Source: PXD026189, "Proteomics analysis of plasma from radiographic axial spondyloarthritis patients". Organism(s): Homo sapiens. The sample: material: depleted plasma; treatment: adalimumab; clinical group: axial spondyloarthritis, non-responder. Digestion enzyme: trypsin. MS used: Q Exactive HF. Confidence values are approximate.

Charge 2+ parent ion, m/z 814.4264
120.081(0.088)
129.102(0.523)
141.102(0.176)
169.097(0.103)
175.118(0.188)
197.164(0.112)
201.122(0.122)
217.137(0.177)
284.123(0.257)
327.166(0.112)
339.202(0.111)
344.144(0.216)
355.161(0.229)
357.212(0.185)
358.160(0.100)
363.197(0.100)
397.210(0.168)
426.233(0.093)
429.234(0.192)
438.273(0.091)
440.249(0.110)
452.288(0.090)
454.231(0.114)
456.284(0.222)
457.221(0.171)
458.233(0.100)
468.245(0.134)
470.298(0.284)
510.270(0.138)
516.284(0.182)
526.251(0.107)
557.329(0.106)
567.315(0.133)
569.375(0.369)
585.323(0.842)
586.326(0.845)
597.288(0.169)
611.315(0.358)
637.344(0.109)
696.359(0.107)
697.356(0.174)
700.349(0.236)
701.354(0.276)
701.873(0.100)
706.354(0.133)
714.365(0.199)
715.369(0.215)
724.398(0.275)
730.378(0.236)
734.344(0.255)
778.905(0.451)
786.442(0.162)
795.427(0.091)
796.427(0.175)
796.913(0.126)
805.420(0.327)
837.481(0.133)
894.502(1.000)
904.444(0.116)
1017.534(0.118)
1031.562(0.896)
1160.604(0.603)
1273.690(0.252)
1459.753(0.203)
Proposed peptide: APGELEHGLITFSTR [0.99]
Modifications: none | Calculated mass: 1626.8366 Da | Share of listed intensity explained: 53% | Neutral mass: 1626.838 Da
Peaks accounted for:
  120.081 imm F
  141.102 a2
  169.097 b2
  175.118 y1
  284.123 int(PGE)
  327.166 a4
  355.161 b4
  363.197 y3
  397.210 int(PGEL)
  440.249 a5
  468.245 b5
  510.270 y4
  516.284 y9++
  526.251 int(PGELE)
  597.288 b6
  611.315 y5
  637.344 y11++
  701.873 y12++
  706.354 a7
  724.398 y6
  730.378 y13++
  734.344 b7
  778.905 y14++
  805.420 precursor-H2O++
  837.481 y7
  894.502 y8
  904.444 b9
  1017.534 b10
  1031.562 y9
  1160.604 y10
  1273.690 y11
  1459.753 y13